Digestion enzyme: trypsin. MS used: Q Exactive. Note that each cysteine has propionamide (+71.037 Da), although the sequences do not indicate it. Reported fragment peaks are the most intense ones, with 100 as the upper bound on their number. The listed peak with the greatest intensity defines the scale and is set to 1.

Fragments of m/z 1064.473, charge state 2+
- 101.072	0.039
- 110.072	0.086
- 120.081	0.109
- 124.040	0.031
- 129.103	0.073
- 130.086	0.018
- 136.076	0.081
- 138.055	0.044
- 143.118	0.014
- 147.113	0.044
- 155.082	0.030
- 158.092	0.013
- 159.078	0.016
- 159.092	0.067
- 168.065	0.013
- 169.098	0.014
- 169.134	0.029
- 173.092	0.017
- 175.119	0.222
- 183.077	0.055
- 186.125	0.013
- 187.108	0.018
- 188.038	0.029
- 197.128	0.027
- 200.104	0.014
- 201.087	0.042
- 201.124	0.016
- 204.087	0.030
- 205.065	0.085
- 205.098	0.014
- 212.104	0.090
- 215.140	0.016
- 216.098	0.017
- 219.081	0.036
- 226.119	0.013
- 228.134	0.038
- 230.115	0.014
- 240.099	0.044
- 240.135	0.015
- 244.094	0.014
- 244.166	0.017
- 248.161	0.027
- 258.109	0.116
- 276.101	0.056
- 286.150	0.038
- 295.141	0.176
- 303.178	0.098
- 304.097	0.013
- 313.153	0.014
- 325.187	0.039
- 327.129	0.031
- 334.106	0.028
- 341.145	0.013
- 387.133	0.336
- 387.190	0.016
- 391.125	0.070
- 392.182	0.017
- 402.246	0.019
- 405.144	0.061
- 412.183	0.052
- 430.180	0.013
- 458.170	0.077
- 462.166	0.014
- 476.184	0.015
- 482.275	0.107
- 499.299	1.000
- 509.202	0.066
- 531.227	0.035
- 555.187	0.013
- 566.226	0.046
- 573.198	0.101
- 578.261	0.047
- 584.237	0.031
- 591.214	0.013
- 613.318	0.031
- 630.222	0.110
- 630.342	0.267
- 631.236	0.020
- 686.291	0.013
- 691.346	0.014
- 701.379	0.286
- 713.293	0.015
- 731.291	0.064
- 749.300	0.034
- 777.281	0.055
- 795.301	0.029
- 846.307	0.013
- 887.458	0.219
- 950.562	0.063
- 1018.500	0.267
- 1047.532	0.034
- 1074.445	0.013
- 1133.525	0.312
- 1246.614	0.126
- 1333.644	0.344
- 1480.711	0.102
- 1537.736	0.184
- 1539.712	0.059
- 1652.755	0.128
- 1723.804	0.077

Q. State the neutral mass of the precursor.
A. 2126.931 Da, found by subtracting 1.00728 from the m/z and multiplying the difference by 2.

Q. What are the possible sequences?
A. {"EAGM[Oxidation]ADGFSIDMWAMPVQR": "99%"}

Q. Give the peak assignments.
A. 101.072 immonium Q, 120.081 immonium F, 158.092 y1-NH3, 159.092 immonium W, 169.134 int. PV-CO, 173.092 a2, 175.119 y1, 183.077 b2-H2O, 197.128 int. PV, 201.087 b2, 201.124 int. SI, 205.065 int. GM[Oxidation], 205.098 int. GF, 219.081 int. M[Oxidation]A, 228.134 int. VQ, 230.115 a3, 240.099 b3-H2O, 244.094 int. ADG, 258.109 b3, 276.101 int. AGM[Oxidation], 286.150 y2-NH3, 303.178 y2, 325.187 int. PVQ, 334.106 int. M[Oxidation]AD, 341.145 b4-CH4SO, 387.133 b4-H2O, 402.246 y3, 405.144 b4, 412.183 b5-CH4SO, 458.170 b5-H2O, 476.184 b5, 482.275 y4-NH3, 499.299 y4, 573.198 b6-H2O, 584.237 b7-CH4SO, 591.214 b6, 613.318 y5-NH3, 630.222 b7-H2O, 630.342 y5, 701.379 y6, 777.281 b8-H2O, 795.301 b8, 887.458 y7, 1018.500 y8, 1133.525 y9, 1246.614 y10, 1333.644 y11, 1480.711 y12, 1537.736 y13, 1652.755 y14, 1723.804 y15

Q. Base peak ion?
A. m/z 499.299 is labelled y4, which refers to the last 4 residues (PVQR), charge 1+.